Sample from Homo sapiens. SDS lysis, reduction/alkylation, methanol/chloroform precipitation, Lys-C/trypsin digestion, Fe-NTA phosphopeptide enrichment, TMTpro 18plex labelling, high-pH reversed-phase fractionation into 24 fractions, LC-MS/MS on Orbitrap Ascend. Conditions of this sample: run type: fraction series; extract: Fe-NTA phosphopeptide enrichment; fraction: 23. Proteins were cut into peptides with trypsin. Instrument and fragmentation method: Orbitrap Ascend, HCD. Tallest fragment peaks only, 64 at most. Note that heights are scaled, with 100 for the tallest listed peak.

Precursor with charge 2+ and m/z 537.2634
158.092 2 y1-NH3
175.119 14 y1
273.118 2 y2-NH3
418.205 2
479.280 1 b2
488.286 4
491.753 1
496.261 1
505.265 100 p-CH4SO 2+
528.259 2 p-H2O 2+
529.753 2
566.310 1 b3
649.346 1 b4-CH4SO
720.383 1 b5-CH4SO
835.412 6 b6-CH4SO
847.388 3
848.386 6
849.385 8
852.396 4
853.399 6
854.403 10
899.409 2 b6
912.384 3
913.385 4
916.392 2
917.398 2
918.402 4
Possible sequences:
  (tmtpro)-SSSM(ox)ADR: fairly confident, 90%
Mods: a TMTpro tag on the N-terminus and oxidation on M4
Monoisotopic mass: 1072.5144 Da
Precursor error: -2.0 ppm
Share of listed intensity explained: 68%
Organism: Homo sapiens
Measured neutral mass: 1072.512 Da
Residues the ladder does not order: S1-S2, M4-D6